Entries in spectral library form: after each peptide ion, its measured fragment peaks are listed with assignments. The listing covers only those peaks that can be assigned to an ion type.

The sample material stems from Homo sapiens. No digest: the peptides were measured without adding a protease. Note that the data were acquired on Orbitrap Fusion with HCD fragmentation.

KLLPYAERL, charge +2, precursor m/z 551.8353
84.04 4 Imm-E-H2O
84.08 59 Imm-K-NH3
86.10 30 Imm-L/I
101.11 7 a1
132.10 3 y1
136.08 15 Imm-Y
224.18 5 b2-H2O
225.16 3 b2-NH3
233.13 7 internal PY-CO
242.19 5 b2
261.13 6 internal PY
271.18 4 y2-NH3
288.21 5 y2
327.28 5 a3
332.16 5 internal PYA
337.26 11 b3-H2O
338.25 3 b3-NH3
355.27 10 b3
374.71 7 y6 2+
417.25 3 y3
431.25 4 y7 2+
488.29 5 y4
543.32 4 parent-NH3 2+
617.31 4 internal PYAER
651.35 9 y5
731.38 6 y6-NH3
748.41 100 y6
861.49 36 y7
974.57 18 y8
Certainty: near certain, 99%

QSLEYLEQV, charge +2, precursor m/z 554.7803
84.05 80 Imm-E-H2O
86.10 100 Imm-L/I
101.07 47 a1
102.06 51 Imm-E
118.09 48 y1
136.08 34 Imm-Y
173.13 10 internal SL-CO
183.11 31 internal SL-H2O
198.09 14 b2-H2O
201.13 12 internal SL
216.10 10 b2
228.14 57 y2-H2O
229.12 59 y2-NH3
240.10 32 internal EQ-H2O
243.14 29 internal LE
246.15 49 y2
249.16 11 internal YL-CO
258.11 21 internal EQ
265.12 7 internal EY-CO
277.16 7 internal YL
293.12 9 internal EY
311.17 16 b3-H2O
312.16 18 b3-NH3
329.19 13 b3
330.17 12 internal SLE
357.18 12 y3-H2O
358.16 19 y3-NH3
371.20 10 internal LEQ
375.19 23 y3
406.20 14 internal LEY
440.22 26 b4-H2O
441.20 18 b4-NH3
458.23 30 b4
488.28 10 y4
493.24 9 internal SLEY
534.26 8 internal YLEQ
545.78 10 parent-H2O 2+
603.28 29 b5-H2O
604.27 14 b5-NH3
621.30 43 b5
651.34 11 y5
716.37 24 b6-H2O
734.38 72 b6
845.41 17 b7-H2O
863.42 56 b7
973.47 9 b8-H2O
991.48 41 b8
Certainty: near certain, 99%

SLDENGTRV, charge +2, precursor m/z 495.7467
84.04 3 Imm-E-H2O
86.10 25 Imm-L/I
87.06 7 Imm-N
88.04 2 Imm-D
102.05 2 Imm-E
112.09 1 Imm-R-NH3
118.09 3 y1
173.13 100 a2
183.11 1 b2-H2O
201.12 29 b2
217.08 4 internal DE-CO
229.12 3 internal LD
245.08 6 internal DE
257.16 3 y2-NH3
274.19 3 y2
316.15 9 b3
375.23 3 y3
395.69 3 y7 2+
428.69 2 b8-NH3 2+
432.26 13 y4
437.21 7 b8 2+
445.19 4 b4
452.23 2 y8 2+
486.74 8 parent-H2O 2+
487.24 5 parent-NH3 2+
529.27 4 y5-NH3
546.30 26 y5
559.24 2 b5
657.33 3 y6-H2O
658.32 2 y6-NH3
675.34 25 y6
772.36 4 y7-H2O
773.34 6 y7-NH3
790.37 94 y7
Certainty: near certain, 99%